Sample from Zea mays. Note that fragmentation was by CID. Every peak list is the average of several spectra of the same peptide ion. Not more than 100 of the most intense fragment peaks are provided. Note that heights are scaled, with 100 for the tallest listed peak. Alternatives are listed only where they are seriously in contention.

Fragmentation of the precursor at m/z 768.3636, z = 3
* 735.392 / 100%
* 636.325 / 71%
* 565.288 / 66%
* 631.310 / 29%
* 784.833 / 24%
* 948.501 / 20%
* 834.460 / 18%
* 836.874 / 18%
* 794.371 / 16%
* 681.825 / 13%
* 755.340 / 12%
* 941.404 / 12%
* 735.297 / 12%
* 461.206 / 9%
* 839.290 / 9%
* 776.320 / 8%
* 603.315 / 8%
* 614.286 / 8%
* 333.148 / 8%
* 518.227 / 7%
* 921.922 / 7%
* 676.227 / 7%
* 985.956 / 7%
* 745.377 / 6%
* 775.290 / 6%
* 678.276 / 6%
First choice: GFQQGLYM(ox)GN(deam)GGGANVVAPGYTK
Posterior probability: 99%
Modifications: oxidation on M8 and deamidation on N10
Molecular formula: C101H151N27O33S
Stretches of unproven order: G1-Q3, G9-A14, P19-K23
Interpreted peaks:
565.288,y5
636.325,y6
735.392,y7
834.460,y8
948.501,y9
681.825,y15^2
755.340,y16^2
836.874,y17^2
921.922,y19^2
985.956,y20^2
333.148,b3
461.206,b4
518.227,b5
631.310,b6
794.371,b7
941.404,b8
614.286,b6-17
603.315,a6